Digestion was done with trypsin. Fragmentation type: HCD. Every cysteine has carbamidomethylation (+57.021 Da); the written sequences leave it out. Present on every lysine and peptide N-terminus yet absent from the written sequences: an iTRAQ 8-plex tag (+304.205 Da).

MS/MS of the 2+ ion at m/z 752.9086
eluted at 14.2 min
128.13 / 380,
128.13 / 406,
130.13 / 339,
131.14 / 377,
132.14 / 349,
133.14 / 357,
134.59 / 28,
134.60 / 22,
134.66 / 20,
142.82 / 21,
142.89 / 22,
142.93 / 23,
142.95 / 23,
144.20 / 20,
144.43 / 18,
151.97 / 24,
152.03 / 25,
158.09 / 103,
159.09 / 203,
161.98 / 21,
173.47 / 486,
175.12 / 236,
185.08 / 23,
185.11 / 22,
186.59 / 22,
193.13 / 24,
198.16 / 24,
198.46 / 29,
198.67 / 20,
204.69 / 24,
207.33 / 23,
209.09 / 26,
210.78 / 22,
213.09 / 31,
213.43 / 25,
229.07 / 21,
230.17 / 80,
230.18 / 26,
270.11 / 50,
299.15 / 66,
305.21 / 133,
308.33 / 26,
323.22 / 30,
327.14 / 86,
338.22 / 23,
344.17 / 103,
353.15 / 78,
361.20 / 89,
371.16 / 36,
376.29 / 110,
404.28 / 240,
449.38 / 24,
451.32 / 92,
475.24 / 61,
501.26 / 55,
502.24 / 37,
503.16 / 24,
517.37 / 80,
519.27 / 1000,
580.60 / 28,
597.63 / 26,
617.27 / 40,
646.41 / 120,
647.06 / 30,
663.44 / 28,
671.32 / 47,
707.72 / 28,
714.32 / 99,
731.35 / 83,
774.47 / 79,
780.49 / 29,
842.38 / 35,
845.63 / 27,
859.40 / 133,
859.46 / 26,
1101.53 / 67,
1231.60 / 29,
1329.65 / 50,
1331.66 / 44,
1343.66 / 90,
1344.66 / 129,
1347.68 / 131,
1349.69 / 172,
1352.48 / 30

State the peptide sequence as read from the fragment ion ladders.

The neutral mass calculated from the precursor m/z 752.9086 and charge 2+ is 1503.803 Da.

y-ion ladder, read starting at the C-terminus, from H2O plus a proton (19.018):
y1 175.12: +156.10 = R
y2 361.20: +186.08 = W
y4 519.27: +158.07 = a gap, perhaps A + S, or G + T
y6 731.35: +212.08 = a gap, perhaps D + P
y7 859.40: +128.05 = Q
y9 1101.53: +242.13 = a gap, perhaps E + L/I
From the final y ion to the whole peptide (MH+): 403.28 = V with the terminal +304.21

b series, read from the N-terminus, beginning at a proton (1.007):
b1 404.28: +403.27 = V with the terminal +304.21
b2 517.37: +113.09 = L/I
b3 646.41: +129.04 = E
b4 774.47: +128.06 = Q

These singly charged ions give only part of the sequence: VLEQ[212.08 Da][158.07 Da]WR. I and L are not distinguished.

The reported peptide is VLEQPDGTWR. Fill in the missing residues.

212.08: PD, 212.080 by calculation
158.07: GT, 158.069 by calculation
Peptide mass: 1503.799 Da (calculated).

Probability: 0.99
Labelled peaks:
175.12	y1 +R
361.20	y2 +W
519.27	y4 +GT
731.35	y6 +PD
859.40	y7 +Q
1101.53	y9 +LE
404.28	b1 +V
517.37	b2 +L
646.41	b3 +E
774.47	b4 +Q
158.09	y1-NH3
344.17	y2-NH3
501.26	y4-H2O
502.24	y4-NH3
617.27	y5-NH3
714.32	y6-NH3
842.38	y7-NH3
376.29	a1
270.11	internal PDG
371.16	internal PDGT
159.09	immonium W
305.21	intact tag